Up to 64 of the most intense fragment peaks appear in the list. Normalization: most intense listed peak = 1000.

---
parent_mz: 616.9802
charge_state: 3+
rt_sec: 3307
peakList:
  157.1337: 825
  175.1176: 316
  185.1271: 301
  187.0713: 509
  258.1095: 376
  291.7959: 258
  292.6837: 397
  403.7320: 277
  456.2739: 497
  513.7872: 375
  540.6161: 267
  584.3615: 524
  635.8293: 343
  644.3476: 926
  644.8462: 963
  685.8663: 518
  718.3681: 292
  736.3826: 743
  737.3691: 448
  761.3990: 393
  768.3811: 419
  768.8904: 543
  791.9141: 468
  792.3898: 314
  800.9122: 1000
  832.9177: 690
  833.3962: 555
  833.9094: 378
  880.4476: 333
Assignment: ALETM(+15.99)NFDVIN(+0.98)GRPVR 0.90
Modifications: oxidation on M5 and deamidation on N11
Molecular formula: C79H129N23O26S
Monoisotopic mass: 1847.9200 Da
Precursor mass error: -0.7 ppm
Share of listed intensity explained: 54%
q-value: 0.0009
Source protein: Poly(A) binding protein, cytoplasmic 1-like 2A (Pabpc1l2b, A0A8I5ZSJ2)
Protein positions: 385-400
Organism: Rattus norvegicus
Precursor neutral mass: 1847.919 Da
Stretches of unproven order: A1-L2, T4-M5, N6-F7, V9-N11, G12-V15
Assigned peaks:
175.12 → y1
584.36 → y5
292.68 → y5++
456.27 → y8++
513.79 → y9++
644.35 → y11++
768.38 → y13++
832.92 → y14++
185.13 → b2
635.83 → y11-NH3++
736.38 → y13-CH4SO++
880.45 → y15-H2O++
157.13 → a2
644.85 → y11++ iso1

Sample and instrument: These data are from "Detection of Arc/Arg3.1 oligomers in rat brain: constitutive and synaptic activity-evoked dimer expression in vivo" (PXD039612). Origin (species): Rattus norvegicus. The digest was prepared with trypsin. Data were collected with HCD fragmentation on Orbitrap Exploris 480.